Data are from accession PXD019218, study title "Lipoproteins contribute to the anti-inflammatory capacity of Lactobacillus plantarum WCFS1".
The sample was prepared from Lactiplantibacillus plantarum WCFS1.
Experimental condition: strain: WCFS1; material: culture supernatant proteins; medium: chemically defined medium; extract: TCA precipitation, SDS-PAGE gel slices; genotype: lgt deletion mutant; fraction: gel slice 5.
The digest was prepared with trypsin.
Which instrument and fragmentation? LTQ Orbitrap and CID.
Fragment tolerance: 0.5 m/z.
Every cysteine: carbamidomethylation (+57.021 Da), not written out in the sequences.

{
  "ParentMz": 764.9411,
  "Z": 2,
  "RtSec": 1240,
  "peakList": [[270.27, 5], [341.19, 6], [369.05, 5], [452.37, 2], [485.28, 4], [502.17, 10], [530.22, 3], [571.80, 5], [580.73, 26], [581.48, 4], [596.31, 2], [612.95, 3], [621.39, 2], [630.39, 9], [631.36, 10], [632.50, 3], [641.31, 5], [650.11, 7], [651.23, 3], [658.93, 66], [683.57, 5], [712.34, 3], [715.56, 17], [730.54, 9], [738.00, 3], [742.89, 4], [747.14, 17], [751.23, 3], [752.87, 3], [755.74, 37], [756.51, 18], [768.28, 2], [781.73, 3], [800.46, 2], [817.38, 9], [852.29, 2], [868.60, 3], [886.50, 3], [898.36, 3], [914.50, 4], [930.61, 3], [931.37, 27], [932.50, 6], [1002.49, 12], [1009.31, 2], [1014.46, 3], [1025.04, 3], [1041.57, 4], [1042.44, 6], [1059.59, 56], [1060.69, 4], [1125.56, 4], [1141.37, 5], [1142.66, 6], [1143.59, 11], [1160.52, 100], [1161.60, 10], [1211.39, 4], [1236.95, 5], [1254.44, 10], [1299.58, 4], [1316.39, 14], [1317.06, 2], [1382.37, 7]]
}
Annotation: 502.17 = y4 | 631.36 = y5 +E | 730.54 = y6 +V | 817.38 = y7 +S | 931.37 = y8 +N | 1002.49 = y9 +A | 1059.59 = y10 +G | 530.22 = y10^2 | 1160.52 = y11 +T | 580.73 = y11^2 | 630.39 = y12^2 +V | 1316.39 = y13 +G | 658.93 = y13^2 | 715.56 = y14^2 +L | 270.27 = b3 +VLG | 369.05 = b4 +V | 898.36 = b10 | 1141.37 = b12 +EN | 1254.44 = b13 +I | 485.28 = y4-NH3 | 800.46 = y7-NH3 | 914.50 = y8-NH3 | 1041.57 = y10-H2O | 1042.44 = y10-NH3 | 1142.66 = y11-H2O | 1143.59 = y11-NH3 | 1299.58 = y13-NH3 | 452.37 = b5-H2O | 1009.31 = b11-H2O | 341.19 = a4 | 755.74 = parent-H2O^2 | 632.50 = y5+i | 932.50 = y8+i | 1060.69 = y10+i | 1161.60 = y11+i
Matches:
1) VLGVTGANSVENIKK - 99%
PTMs: none | Chemical formula: C66H117N19O22 | Theoretical neutral mass: 1527.8621 Da | Bonds covered: 13 of 14 | Species: Lactiplantibacillus plantarum